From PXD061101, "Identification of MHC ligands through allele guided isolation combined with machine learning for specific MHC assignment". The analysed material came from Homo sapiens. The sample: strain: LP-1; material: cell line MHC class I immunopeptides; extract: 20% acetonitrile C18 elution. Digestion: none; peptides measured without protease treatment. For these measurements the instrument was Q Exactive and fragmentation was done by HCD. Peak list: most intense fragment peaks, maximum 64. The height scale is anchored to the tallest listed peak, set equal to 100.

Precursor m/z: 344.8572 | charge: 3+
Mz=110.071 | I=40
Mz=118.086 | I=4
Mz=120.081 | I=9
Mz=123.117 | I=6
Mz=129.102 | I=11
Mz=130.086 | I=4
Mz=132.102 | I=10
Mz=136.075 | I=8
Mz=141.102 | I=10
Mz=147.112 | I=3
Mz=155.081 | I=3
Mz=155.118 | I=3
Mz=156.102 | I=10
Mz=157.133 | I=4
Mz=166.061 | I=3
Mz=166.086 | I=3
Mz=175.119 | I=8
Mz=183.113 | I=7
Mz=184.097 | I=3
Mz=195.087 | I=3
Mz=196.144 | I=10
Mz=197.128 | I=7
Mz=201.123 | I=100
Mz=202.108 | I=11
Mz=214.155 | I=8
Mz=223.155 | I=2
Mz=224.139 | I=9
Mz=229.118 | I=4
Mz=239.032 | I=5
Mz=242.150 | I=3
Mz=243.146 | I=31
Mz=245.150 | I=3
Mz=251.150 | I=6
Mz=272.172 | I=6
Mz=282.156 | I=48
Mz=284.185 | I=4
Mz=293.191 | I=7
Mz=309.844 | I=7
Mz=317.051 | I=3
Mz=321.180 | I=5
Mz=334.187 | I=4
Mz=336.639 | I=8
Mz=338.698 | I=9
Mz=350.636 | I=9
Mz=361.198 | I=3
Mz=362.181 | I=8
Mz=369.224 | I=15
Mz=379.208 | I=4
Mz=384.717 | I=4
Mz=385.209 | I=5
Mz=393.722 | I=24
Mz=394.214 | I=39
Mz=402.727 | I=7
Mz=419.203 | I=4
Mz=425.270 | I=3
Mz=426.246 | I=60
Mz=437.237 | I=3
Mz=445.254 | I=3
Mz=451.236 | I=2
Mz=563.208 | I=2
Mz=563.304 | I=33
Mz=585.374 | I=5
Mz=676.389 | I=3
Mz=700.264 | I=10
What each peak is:
y2 +RP: 272.172
y3 +P: 369.224
y4 +G: 426.246
y5 +H: 563.304
y5 2+: 282.156
y6 +L: 676.389
y6 2+: 338.698
y8 2+ +AG: 402.727
b2 +EV: 229.118
y8-NH3 2+: 394.214
a2: 201.123
int GP: 155.081
int HG: 195.087
int LH-CO: 223.155
int AGL: 242.150
int LH: 251.150
int AGLH: 379.208
imm(H): 110.071
Call: EVAGLHGPRP
Probability correct: 99%
Not ruled out: none
Calculated mass: 1031.5512 Da; Matched intensity: 55%; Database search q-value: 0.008; Source protein: Calpain-15 (CAPN15, O75808); Protein's organism: Homo sapiens